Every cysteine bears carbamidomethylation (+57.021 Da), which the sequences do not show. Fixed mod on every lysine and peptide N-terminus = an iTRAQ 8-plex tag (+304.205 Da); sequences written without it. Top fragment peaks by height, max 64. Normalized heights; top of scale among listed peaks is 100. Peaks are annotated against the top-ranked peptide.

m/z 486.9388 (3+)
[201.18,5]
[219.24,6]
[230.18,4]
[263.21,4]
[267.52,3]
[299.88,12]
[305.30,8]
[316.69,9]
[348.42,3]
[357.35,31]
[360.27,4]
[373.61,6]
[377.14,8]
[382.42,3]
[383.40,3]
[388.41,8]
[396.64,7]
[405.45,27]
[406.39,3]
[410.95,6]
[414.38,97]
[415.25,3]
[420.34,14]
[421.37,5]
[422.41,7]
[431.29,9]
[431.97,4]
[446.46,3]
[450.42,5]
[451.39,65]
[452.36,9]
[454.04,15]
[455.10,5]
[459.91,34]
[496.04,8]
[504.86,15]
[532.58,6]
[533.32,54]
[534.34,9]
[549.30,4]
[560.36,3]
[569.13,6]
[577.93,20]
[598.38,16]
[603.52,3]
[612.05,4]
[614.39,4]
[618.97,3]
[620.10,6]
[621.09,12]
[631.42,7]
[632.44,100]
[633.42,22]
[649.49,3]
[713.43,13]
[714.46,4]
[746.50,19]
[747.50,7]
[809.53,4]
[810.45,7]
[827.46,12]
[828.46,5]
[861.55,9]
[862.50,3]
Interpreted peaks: 451.39 -> y1+ +K; 598.38 -> y2+ +M[+15.9949]; 299.88 -> y2++; 713.43 -> y3+ +D; 357.35 -> y3++; 827.46 -> y4+ +N; 414.38 -> y4++; 420.34 -> b1+ +D; 533.32 -> b2+ +L; 632.44 -> b3+ +V; 746.50 -> b4+ +N; 861.55 -> b5+ +D; 431.29 -> b5++; 504.86 -> b6++ +M[+15.9949]; 405.45 -> y4-H2O++; 614.39 -> b3-H2O+; 496.04 -> b6-H2O++; 421.37 -> b1+ isotope; 452.36 -> y1+ isotope; 534.34 -> b2+ isotope; 633.42 -> b3+ isotope; 714.46 -> y3+ isotope; 747.50 -> b4+ isotope; 828.46 -> y4+ isotope; 862.50 -> b5+ isotope
Likeliest peptide: DLVNDM[+15.9949]K (confident, 99%)
Modified residues: oxidation on M6; Calculated mass: 1457.8009 Da; Bonds covered: 6 of 6; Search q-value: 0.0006; Stretches of unproven order: none

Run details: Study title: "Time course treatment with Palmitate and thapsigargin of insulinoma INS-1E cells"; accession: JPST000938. organism=Rattus rattus. Recorded for this sample: material: INS-1E insulinoma cells; strain: INS-1E. enzyme=trypsin. Run on LTQ Orbitrap Velos, fragmented with CID. Fragments were measured at unit resolution, so match them within 0.5 m/z.